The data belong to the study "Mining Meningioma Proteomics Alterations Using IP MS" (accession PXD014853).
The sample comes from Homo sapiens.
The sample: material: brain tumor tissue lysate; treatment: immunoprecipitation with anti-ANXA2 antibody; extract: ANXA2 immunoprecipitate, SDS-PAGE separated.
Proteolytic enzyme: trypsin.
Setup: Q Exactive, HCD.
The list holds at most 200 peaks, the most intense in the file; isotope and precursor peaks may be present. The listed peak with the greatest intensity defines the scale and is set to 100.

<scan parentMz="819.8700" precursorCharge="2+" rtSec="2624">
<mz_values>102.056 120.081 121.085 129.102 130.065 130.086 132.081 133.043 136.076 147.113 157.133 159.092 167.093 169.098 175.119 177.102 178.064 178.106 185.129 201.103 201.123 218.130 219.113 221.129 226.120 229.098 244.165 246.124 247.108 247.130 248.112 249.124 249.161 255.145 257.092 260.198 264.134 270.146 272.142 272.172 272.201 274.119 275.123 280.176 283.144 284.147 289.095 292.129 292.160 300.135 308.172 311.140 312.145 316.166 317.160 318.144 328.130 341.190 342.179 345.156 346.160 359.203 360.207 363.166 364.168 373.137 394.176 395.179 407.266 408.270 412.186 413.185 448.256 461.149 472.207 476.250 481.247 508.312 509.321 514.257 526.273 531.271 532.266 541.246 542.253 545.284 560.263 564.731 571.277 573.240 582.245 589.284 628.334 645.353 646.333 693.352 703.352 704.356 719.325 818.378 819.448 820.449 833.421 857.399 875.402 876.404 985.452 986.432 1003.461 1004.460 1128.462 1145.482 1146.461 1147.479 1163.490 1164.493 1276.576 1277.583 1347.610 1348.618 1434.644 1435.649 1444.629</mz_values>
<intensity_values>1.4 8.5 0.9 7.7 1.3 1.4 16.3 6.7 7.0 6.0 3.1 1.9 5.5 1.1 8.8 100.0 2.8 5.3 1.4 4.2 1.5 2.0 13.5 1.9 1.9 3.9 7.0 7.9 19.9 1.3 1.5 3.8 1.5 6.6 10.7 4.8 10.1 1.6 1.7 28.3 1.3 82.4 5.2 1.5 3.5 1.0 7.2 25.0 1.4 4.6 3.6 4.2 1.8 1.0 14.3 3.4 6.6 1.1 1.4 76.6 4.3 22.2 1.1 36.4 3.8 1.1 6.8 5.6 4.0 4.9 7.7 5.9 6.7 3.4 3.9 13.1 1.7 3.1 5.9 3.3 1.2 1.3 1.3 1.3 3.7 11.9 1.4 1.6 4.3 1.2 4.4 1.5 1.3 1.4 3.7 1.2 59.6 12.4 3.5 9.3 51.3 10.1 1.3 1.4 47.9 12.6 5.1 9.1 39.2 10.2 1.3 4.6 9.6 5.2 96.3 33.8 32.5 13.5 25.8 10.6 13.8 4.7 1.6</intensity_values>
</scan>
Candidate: [+57.0215]-FSAIC[+57.0215]QGDGTWSPR
Reliability: fairly high
Mods: carbamidomethylation on the N-terminus and carbamidomethylation on C5
Formula: C70H103N21O23S
Calculated monoisotopic mass: 1637.7256 Da
Intensity explained: 72%
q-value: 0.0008
Protein's organism: Homo sapiens
Measured neutral mass: 1637.725 Da
Order not fixed by the main ion series: G7-D8
What each peak is: 120.081 (Imm-F) | 121.085 (Imm-F+i) | 133.043 (Imm-C(cam)) | 157.133 (AI-28 internal) | 159.092 (Imm-W) | 175.119 (y1) | 177.102 (a1) | 178.106 (a1+i) | 185.129 (AI internal) | 255.145 (y2-17) | 264.134 (a2) | 272.172 (y2) | 274.119 (b2-18) | 275.123 (b2-18+i) | 289.095 (C[+57.0215]Q internal) | 292.129 (b2) | 341.190 (y3-18) | 342.179 (y3-17) | 345.156 (b3-18) | 346.160 (b3-18+i) | 359.203 (y3) | 360.207 (y3+i) | 363.166 (b3) | 364.168 (b3+i) | 448.256 (a4) | 476.250 (b4) | 545.284 (y4) | 573.240 (y10-18^2) | 582.245 (y10^2) | 646.333 (y5) | 703.352 (y6) | 704.356 (y6+i) | 875.402 (y8) | 876.404 (y8+i) | 985.452 (y9-18) | 986.432 (y9-17) | 1003.461 (y9) | 1004.460 (y9+i) | 1145.482 (y10-18) | 1146.461 (y10-17) | 1163.490 (y10) | 1164.493 (y10+i) | 1276.576 (y11) | 1277.583 (y11+i) | 1347.610 (y12) | 1348.618 (y12+i) | 1434.644 (y13) | 1435.649 (y13+i)